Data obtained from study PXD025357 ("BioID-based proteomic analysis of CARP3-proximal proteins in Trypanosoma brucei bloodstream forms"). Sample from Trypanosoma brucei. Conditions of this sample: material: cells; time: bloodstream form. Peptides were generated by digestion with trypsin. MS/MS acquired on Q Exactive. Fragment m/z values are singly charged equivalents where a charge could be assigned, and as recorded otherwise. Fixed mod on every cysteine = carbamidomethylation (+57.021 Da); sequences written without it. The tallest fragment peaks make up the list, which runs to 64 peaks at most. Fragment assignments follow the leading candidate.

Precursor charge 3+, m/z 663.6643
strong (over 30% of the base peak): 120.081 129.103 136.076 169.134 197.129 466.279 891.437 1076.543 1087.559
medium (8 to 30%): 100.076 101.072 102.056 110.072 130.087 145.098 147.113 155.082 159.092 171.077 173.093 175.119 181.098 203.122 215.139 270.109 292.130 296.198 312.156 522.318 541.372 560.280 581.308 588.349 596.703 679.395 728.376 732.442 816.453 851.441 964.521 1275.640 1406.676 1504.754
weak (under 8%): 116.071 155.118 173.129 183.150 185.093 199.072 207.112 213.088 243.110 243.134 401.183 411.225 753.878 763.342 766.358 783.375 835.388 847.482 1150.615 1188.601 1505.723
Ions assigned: y1 (147.113) | y3 (466.279) | y4 (581.308) | y5 (728.376) | y6 (891.437) | y8 (1087.559) | y9 (1188.601) | y10 (1275.640) | y11 (1406.676) | y14(2+) (851.441) | b2 (173.093) | y1-H2O (129.103) | y1-NH3 (130.087) | b2-H2O (155.082) | b3-H2O (270.109) | b8-H2O (783.375) | a2 (145.098) | internal PV-CO (169.134) | internal DP-CO (185.093) | internal PV (197.129) | internal DP (213.088) | internal PVV (296.198) | internal DPV (312.156) | internal DPVV (411.225) | F immonium (120.081) | Y immonium (136.076)
Shortlist:
- ATDPVVMSTPVYFDYRK (near certain, 99%)
Modifications: none; Monoisotopic mass: 1987.9713 Da; Explained intensity: 61%; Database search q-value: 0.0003; Protein match: Dynein intermediate chain, putative (Tb11.02.2640, Q385R8); Precursor neutral mass: 1987.971 Da